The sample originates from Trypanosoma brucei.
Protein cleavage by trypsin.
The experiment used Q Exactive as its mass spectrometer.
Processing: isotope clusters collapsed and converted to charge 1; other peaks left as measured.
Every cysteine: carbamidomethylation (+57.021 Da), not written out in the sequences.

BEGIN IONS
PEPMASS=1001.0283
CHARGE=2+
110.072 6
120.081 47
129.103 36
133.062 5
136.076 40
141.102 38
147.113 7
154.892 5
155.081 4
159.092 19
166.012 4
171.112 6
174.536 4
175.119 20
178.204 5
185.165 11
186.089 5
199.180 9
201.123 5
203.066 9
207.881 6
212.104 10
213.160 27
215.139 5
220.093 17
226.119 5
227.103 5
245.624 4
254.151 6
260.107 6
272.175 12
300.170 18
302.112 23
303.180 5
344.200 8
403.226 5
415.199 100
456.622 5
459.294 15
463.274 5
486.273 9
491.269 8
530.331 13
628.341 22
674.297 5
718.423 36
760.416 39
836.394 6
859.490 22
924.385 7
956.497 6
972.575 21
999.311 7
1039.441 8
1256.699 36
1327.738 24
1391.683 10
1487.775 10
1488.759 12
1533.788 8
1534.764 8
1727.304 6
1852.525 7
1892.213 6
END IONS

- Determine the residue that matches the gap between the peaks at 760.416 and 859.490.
  Taking the difference yields 99.074, in agreement with valine (V), residue mass 99.068.

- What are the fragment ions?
  129.103 y1-H2O
147.113 y1
159.092 imm(W)
186.089 internal-AGG
272.175 a2
300.170 b2
415.199 b3
459.294 y5
530.331 y6
674.297 b5
760.416 y8
859.490 y9
972.575 y10
1327.738 y14
1487.775 y15

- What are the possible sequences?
  IWDVCAGNLLVTEAGGVVK
Probability correct: 99%
Other candidates: none found